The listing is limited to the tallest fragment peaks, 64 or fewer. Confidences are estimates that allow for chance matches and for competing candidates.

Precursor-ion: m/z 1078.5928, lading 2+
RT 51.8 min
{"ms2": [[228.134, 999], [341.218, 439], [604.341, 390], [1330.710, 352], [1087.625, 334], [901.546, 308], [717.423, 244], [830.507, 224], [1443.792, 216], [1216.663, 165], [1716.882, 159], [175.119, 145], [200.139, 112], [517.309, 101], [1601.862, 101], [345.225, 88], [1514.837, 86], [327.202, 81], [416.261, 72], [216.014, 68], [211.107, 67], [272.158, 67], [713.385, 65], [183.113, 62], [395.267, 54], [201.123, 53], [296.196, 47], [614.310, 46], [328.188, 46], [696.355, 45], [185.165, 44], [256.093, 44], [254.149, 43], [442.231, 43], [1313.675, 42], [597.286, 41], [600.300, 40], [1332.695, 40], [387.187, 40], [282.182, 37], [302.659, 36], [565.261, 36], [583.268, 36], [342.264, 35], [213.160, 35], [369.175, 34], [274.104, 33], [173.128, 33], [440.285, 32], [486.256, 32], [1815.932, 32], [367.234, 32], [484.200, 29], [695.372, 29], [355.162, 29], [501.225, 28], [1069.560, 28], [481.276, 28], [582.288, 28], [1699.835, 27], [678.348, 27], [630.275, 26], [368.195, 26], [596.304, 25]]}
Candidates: {"INLVDSALNEWALLSTAGLR": "confident"}
PTMs: none
Chemical formula: C96H158N26O30
Theoretical neutral mass: 2155.1637 Da
Precursor mass error: +3.4 ppm
Intensity explained: 86%
Cleavages seen: 17 of 19
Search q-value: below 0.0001
Species: Echinococcus multilocularis
Matched peaks: 175.119: y1, 345.225: y3, 416.261: y4, 517.309: y5, 604.341: y6, 717.423: y7, 830.507: y8, 901.546: y9, 1087.625: y10, 1216.663: y11, 1330.710: y12, 1443.792: y13, 1514.837: y14, 1601.862: y15, 1716.882: y16, 228.134: b2, 341.218: b3, 440.285: b4, 713.385: b7, 1069.560: b10, 1313.675: y12-17, 211.107: b2-17, 695.372: b7-18, 696.355: b7-17, 200.139: a2, 173.128: int. LS-28, 183.113: int. LS-18, 185.165: int. LV-28, 201.123: int. LS, 213.160: int. LV, 254.149: int. SAL-18, 256.093: int. DSA-18, 272.158: int. SAL, 274.104: int. DSA, 327.202: int. NLV, 328.188: int. LVD, 387.187: int. DSAL, 442.231: int. NLVD

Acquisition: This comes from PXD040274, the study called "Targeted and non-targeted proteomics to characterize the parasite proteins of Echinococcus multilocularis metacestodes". Origin (species): Echinococcus multilocularis. Protein digestion was performed with trypsin. Frag. method: HCD.